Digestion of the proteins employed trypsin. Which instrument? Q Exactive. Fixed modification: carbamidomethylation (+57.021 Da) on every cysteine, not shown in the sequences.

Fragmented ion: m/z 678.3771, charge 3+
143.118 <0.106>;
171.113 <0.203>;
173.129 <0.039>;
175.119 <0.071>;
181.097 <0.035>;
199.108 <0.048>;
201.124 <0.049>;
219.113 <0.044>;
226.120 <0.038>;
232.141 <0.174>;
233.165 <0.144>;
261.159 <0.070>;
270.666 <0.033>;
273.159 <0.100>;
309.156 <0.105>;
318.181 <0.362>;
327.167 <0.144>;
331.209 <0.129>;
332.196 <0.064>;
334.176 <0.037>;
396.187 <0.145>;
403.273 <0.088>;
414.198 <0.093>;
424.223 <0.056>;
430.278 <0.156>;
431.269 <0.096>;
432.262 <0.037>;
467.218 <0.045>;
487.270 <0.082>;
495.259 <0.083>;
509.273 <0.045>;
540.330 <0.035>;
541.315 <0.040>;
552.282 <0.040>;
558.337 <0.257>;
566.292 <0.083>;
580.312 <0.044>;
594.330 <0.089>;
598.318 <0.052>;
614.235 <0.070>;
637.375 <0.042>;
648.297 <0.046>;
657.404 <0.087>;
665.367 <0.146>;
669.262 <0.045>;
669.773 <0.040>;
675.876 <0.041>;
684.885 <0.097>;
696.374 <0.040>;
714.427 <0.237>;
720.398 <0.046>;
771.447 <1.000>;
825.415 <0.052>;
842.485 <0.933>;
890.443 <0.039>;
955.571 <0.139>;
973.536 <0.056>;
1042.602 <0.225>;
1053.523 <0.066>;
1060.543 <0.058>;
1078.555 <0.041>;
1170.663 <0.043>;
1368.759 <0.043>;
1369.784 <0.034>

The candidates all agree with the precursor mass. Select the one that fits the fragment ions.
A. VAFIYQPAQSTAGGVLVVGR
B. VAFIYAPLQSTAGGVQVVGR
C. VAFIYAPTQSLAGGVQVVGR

It's C: VAFIYAPTQSLAGGVQVVGR. b and y ions matched in the spectrum: 9 for A, 17 for B and 21 for C.

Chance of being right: 0.99
Identified fragments: 175.119 = y1 | 232.141 = y2 | 331.209 = y3 | 430.278 = y4 | 558.337 = y5 | 657.404 = y6 | 714.427 = y7 | 771.447 = y8 | 842.485 = y9 | 955.571 = y10 | 1042.602 = y11 | 1170.663 = y12 | 1368.759 = y14 | 684.885 = y14++ | 720.398 = y15++ | 171.113 = b2 | 318.181 = b3 | 431.269 = b4 | 594.330 = b5 | 665.367 = b6 | 1078.555 = b10 | 541.315 = y5-NH3 | 675.876 = y14-H2O++ | 1060.543 = b10-H2O | 143.118 = a2 | 403.273 = a4 | 637.375 = a6 | 173.129 = int. SL-CO | 181.097 = int. PT-H2O | 199.108 = int. PT | 201.124 = int. SL | 219.113 = int. AF | 233.165 = int. FI-CO | 261.159 = int. FI | 309.156 = int. PTQ-H2O | 327.167 = int. PTQ | 332.196 = int. AFI | 414.198 = int. PTQS | 424.223 = int. FIY | 495.259 = int. AFIY | 598.318 = int. PTQSLA